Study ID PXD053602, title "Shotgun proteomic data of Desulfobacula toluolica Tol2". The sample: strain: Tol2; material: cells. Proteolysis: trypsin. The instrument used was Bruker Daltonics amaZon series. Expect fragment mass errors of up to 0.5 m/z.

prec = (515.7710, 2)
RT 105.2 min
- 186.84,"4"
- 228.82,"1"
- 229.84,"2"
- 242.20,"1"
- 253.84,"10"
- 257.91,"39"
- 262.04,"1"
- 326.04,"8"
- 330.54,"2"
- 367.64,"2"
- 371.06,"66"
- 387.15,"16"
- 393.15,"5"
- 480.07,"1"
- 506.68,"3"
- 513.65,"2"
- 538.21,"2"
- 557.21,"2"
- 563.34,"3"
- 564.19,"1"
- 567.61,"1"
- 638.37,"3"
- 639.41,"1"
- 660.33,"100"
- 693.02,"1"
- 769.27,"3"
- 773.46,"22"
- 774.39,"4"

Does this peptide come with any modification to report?
None to report.

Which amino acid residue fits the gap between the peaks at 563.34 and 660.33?
The distance between the peaks is 96.99, which fits the residue mass of proline (P), 97.05.

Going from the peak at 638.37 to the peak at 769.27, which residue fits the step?
The distance between the peaks is 130.90, which fits the residue mass of methionine (M), 131.04.

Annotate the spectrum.
  393.15 y3 +MSR
  253.84 y4^2 +I
  563.34 y5 +G
  660.33 y6 +P
  330.54 y6^2
  773.46 y7 +L
  387.15 y7^2
  257.91 b2 +AW
  371.06 b3 +L
  638.37 b6 +PGI
  769.27 b7 +M
  506.68 precursor-18^2
  564.19 y5+i
  639.41 b6+i
  774.39 y7+i

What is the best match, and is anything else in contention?
AWLPGIMSR
Reliability: 0.99

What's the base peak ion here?
The peak at m/z 660.33 is y6: the last 6 residues (PGIMSR), charge 1+.